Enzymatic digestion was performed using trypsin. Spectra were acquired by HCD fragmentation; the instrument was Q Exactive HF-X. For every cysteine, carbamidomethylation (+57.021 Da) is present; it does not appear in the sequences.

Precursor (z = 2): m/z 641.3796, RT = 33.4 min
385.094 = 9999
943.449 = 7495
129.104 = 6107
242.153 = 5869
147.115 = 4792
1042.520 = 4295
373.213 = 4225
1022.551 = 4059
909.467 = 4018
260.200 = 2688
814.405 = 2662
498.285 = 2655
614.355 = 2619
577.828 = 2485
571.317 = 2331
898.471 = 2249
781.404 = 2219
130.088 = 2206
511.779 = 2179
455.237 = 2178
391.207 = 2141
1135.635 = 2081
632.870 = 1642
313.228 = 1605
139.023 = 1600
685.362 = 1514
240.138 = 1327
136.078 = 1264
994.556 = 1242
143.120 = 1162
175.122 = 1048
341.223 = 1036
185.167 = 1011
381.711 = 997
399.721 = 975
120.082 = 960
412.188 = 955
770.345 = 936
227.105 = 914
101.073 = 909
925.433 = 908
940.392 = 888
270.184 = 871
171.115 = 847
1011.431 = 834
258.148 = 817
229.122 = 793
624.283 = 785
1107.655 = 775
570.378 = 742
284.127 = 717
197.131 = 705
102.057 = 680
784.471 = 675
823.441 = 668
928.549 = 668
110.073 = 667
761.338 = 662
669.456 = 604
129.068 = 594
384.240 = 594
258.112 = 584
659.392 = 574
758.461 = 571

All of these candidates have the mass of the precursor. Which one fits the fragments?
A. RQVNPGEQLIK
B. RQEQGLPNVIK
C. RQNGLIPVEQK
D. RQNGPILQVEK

Choice A, RQVNPGEQLIK. Match counts for b and y ions: 12 for A, 5 for B, 2 for C and 2 for D.

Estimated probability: 0.99
Identified fragments:
ion	m/z
immonium Q	101.073
immonium E	102.057
y1-H2O	129.104
y1-NH3	130.088
y1	147.115
y2	260.200
PGE internal	284.127
b3	384.240
b7^2+	391.207
PGEQ internal	412.188
b8^2+	455.237
b4	498.285
b9^2+	511.779
b7	781.404
y7	784.471
b8	909.467
a9	994.556
b9	1022.551
b10	1135.635
Another precursor seems to contribute: AGLVEENPTPEK, 2+, precursor 642.34. Ions: b2 129.068, b3 242.153, b4 341.223, y3 373.213, y5 571.317, y6 685.362, y7 814.405, y8 943.449, y9 1042.520